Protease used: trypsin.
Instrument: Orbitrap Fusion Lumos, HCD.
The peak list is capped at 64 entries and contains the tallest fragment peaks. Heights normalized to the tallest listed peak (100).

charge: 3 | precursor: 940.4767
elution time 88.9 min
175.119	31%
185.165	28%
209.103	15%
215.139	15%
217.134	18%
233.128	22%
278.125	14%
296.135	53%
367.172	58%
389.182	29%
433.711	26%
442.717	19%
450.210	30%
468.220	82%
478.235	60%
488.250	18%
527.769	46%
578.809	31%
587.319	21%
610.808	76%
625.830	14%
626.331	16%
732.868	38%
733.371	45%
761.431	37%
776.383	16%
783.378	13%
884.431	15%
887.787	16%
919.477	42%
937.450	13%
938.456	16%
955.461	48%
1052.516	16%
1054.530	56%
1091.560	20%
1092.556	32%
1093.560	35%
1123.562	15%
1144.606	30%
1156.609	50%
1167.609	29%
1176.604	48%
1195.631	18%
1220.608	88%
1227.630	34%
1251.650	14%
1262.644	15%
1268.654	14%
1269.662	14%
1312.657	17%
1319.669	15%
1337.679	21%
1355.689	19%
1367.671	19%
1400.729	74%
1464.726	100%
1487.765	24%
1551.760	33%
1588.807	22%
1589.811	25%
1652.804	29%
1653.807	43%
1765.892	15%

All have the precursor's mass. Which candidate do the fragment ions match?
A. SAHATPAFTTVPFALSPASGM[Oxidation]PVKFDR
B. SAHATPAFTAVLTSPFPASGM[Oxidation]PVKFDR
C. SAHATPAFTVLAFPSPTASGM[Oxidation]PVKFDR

Answer B: SAHATPAFTAVLTSPFPASGM[Oxidation]PVKFDR.

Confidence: high, 98%
Matched peaks:
- y1, 175.119
- internal AH, 209.103
- internal LT, 215.139
- b3-18, 278.125
- b3, 296.135
- b4, 367.172
- b9-18^2, 433.711
- b9^2, 442.717
- b5-18, 450.210
- b5, 468.220
- b10^2, 478.235
- internal PAFTA, 488.250
- b11^2, 527.769
- y11-64^2, 578.809
- internal PVKFD, 587.319
- y11^2, 610.808
- b13-18^2, 625.830
- b13-18^2+i, 626.331
- y13^2, 732.868
- y13^2+i, 733.371
- y6, 761.431
- y14^2, 776.383
- b8, 783.378
- b9, 884.431
- y25^3, 887.787
- b10-18, 937.450
- b10, 955.461
- y9, 1052.516
- b11, 1054.530
- y20^2, 1092.556
- y10, 1123.562
- y22-64^2, 1144.606
- y11-64, 1156.609
- b12, 1167.609
- y22^2, 1176.604
- y11, 1220.608
- y24^2, 1262.644
- b13, 1268.654
- b13+i, 1269.662
- b14-18, 1337.679
- b14, 1355.689
- y12, 1367.671
- y13-64, 1400.729
- y13, 1464.726
- y14-64, 1487.765
- y14, 1551.760
- y15-64, 1588.807
- y15-64+i, 1589.811
- y15, 1652.804
- y15+i, 1653.807
- y16, 1765.892